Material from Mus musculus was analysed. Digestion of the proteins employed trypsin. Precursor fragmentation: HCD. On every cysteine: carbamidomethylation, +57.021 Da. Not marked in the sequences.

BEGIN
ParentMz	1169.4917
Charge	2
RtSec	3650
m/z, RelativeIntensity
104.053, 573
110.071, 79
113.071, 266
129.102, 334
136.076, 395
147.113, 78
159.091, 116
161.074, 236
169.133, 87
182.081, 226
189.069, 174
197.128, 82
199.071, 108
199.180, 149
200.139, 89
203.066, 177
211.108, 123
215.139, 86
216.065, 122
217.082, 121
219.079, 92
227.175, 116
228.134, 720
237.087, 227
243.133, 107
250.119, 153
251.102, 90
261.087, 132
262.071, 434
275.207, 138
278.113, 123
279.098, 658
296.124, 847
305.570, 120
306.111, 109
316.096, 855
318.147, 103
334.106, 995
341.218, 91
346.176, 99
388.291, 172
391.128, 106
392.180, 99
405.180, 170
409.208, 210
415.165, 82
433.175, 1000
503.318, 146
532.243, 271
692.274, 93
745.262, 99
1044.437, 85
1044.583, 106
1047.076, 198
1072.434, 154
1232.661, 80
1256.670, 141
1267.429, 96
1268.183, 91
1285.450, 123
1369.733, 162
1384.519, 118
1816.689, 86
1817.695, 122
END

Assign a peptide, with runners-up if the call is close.
DSMVVCWGHPDSDGGSEIINY
Posterior probability: 99%
Other contenders: none close

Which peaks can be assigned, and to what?
b4 433.175 | b3 334.106 | b3-H2O 316.096 | y2 296.124 | internal IN 228.134 | y2-NH3 279.098 | immonium M 104.053 | immonium Y 136.076 | b5 532.243 | y1 182.081 | y3 409.208 | b2 203.066 | a4 405.180 | b9 1072.434 | internal II-CO 199.180 | y2-H2O 278.113 | b17 M+1 1817.695 | internal SE 217.082 | internal II 227.175 | immonium W 159.091 | a3 306.111 | internal SE-H2O 199.071 | internal EI 243.133 | internal SMV 318.147 | y3-NH3 392.180 | b6 692.274 | internal SM 219.079 | internal IIN 341.218 | internal IN-CO 200.139 | b17 1816.689 | internal EI-CO 215.139 | a9 1044.437 | b4-H2O 415.165 | immonium H 110.071

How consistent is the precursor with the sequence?
Calc. m/z 1169.4912, error +0.4 ppm.